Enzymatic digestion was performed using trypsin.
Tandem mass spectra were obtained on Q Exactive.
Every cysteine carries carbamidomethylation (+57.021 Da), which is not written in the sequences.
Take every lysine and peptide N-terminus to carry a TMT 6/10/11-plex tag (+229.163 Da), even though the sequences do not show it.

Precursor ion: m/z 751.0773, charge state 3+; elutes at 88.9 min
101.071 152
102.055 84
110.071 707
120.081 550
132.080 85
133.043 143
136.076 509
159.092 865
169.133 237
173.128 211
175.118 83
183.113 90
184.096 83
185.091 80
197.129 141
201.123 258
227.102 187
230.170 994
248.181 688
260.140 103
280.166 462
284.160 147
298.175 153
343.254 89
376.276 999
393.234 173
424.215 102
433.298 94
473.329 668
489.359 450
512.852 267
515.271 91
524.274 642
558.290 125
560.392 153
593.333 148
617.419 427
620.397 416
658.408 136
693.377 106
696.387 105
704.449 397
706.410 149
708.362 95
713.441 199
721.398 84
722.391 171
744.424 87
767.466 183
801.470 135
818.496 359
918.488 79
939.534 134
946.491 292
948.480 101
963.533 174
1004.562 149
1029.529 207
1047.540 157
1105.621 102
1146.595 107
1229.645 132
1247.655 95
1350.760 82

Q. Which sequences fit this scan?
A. YMPEPVTVTWNSGALK
Certainty: very strong, 99%
Alternatives: nothing close

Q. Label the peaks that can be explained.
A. 376.276 [y1], 489.359 [y2], 560.392 [y3], 617.419 [y4], 704.449 [y5], 818.496 [y6], 1105.621 [y8], 393.234 [b1], 524.274 [b2], 946.491 [b6], 1047.540 [b7], 1247.655 [b9], 801.470 [y6-NH3], 1029.529 [b7-H2O], 1229.645 [b9-H2O], 593.333 [a3], 169.133 [internal PV-CO], 173.128 [internal VT-CO], 183.113 [internal VT-H2O], 197.129 [internal PV], 201.123 [internal VT], 227.102 [internal PE], 280.166 [internal PVT-H2O], 298.175 [internal PVT], 102.055 [immonium E], 136.076 [immonium Y], 159.092 [immonium W], 230.170 [cleaved tag]

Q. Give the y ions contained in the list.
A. y1, y2, y3, y4, y5, y6 and y8.

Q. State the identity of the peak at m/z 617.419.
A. The peak at m/z 617.419 comes from y4, that is, the last 4 residues (GALK), charge 1+.

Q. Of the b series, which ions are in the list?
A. b1, b2, b6, b7 and b9.